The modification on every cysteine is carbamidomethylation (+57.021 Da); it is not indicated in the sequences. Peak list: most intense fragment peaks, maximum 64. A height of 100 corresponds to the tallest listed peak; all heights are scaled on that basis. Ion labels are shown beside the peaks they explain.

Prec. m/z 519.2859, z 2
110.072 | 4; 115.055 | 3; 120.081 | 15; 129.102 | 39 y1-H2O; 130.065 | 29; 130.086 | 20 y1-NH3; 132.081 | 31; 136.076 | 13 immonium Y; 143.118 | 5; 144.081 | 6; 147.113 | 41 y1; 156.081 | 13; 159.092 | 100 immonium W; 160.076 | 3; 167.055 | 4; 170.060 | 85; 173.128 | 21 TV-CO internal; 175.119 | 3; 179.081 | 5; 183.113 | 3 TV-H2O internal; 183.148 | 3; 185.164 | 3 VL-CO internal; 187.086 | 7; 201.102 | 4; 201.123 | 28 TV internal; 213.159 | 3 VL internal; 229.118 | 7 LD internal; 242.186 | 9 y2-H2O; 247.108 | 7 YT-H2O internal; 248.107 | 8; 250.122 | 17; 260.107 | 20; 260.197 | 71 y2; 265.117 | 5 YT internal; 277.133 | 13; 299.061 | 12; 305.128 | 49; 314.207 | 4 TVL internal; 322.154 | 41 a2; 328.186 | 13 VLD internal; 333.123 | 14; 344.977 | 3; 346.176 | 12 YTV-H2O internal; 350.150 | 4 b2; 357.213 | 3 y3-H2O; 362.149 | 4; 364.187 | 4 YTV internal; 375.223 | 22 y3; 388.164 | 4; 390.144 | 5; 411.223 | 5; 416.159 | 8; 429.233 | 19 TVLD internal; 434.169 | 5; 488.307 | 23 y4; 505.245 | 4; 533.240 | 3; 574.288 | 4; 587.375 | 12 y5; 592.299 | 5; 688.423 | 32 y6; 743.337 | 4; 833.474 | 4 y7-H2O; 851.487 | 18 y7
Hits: {"WYTVLDLK": 0.99}
Molecular formula: C51H76N10O13; Intensity explained: 59%; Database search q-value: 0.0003; Measured neutral mass: 1036.557 Da

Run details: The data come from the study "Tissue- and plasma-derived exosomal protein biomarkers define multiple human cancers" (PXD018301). Organisms in this study: Homo sapiens and Mus musculus. Sample details: strain: Pan02 (pancreatic cancer cell line); material: exosomes from cell culture supernatant; extract: sequential ultracentrifugation, tryptic digest. Proteolysis: trypsin. Fragmentation mode: HCD.